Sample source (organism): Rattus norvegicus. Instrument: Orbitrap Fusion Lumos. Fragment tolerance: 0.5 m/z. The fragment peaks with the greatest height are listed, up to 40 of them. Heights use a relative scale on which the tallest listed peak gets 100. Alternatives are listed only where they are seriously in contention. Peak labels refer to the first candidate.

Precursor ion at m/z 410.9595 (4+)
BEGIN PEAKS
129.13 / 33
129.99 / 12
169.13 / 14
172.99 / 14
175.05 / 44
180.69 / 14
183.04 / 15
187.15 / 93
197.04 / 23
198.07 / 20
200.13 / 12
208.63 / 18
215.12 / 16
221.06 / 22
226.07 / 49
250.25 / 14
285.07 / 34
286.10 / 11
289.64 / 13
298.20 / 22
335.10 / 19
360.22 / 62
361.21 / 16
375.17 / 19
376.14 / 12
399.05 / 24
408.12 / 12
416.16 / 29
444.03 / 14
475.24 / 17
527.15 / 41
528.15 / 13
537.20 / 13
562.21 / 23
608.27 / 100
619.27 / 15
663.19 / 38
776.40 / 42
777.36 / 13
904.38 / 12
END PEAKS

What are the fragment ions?
y1 (175.05); y3^2 (180.69); b3^2 (200.13); b2 (285.07); y3 (360.22); y3 13C (361.21); b3 (399.05); y4 (475.24); b4 (527.15); b4 13C (528.15); y5 (562.21); y6 (663.19); y7 (776.40); y7 13C (777.36); y8 (904.38)

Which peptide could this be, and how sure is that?
M(+15.99)HNQIPQITSDGKR
Chance of being right: 99%
Close rivals: -

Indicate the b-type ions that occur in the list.
b2, b3 and b4.